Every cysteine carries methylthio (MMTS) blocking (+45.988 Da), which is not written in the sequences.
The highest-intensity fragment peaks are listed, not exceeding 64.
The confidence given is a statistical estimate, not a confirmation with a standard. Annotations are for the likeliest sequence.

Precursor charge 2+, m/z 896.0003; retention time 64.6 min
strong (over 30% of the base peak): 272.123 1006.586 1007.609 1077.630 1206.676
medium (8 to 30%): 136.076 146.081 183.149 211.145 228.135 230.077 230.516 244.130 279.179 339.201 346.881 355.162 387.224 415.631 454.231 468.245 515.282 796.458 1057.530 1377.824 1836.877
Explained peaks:
  387.224 y3
  515.282 y5
  796.458 y8
  1006.586 y10
  1077.630 y11
  1206.676 y12
  272.123 b3
  468.245 b5-18
  244.130 a3
  183.149 int PL-28
  211.145 int PL
  339.201 int PALG
Proposed sequence: DGVLTVEAPLPALGAPE(+14.02)K
Confidence: uncertain, 40%
Precursor neutral mass: 1789.986 Da

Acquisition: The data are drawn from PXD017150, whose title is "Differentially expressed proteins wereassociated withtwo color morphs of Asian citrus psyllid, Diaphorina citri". The sample comes from Diaphorina citri. Protein cleavage by trypsin. For these measurements the instrument was Q Exactive.